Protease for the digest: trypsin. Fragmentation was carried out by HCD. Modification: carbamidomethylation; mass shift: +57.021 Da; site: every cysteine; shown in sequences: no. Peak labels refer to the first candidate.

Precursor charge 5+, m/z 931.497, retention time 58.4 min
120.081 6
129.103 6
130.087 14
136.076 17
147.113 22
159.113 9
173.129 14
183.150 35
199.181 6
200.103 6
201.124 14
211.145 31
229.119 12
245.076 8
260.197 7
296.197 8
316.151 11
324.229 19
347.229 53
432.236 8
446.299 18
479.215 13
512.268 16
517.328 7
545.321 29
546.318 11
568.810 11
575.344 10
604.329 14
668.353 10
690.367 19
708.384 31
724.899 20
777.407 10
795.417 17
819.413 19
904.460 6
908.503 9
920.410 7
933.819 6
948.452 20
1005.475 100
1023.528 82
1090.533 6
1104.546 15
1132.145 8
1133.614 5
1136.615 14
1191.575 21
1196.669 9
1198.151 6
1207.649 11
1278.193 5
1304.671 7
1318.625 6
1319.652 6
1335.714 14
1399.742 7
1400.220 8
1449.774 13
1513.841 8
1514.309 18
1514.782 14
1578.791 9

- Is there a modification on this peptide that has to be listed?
  No, there is none to report.

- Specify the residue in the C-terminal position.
  K, lysine.

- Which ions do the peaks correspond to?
  y1 = 147.113, y2 = 260.197, y3 = 347.229, y4 = 446.299, y5 = 575.344, y6 = 690.367, y7 = 819.413, y8 = 948.452, y9 = 1005.475, y10 = 1104.546, y11 = 1191.575, y12 = 1304.671, b3 = 432.236, b4 = 545.321, b5 = 708.384, b6 = 795.417, b7 = 908.503, b8 = 1023.528, b8++ = 512.268, b9 = 1136.615, b9++ = 568.810, b10 = 1207.649, b10++ = 604.329, b11 = 1335.714, b11++ = 668.353, b12++ = 724.899, b18++ = 1132.145, b19++ = 1196.669, b20++ = 1278.193, b22++ = 1399.742, y1-H2O = 129.103, y1-NH3 = 130.087, b6-H2O = 777.407, a4 = 517.328, SL-CO internal = 173.129, PI-CO internal = 183.150, AQ internal = 200.103, SL internal = 201.124, PI internal = 211.145, LD internal = 229.119, ED internal = 245.076, SLD internal = 316.151, PII internal = 324.229, YSLD internal = 479.215, imm(F) = 120.081, imm(Y) = 136.076

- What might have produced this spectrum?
  RQFIYSLDLAQLFIWVLREYNEVEPIILSVGEEDEVSIK (0.99)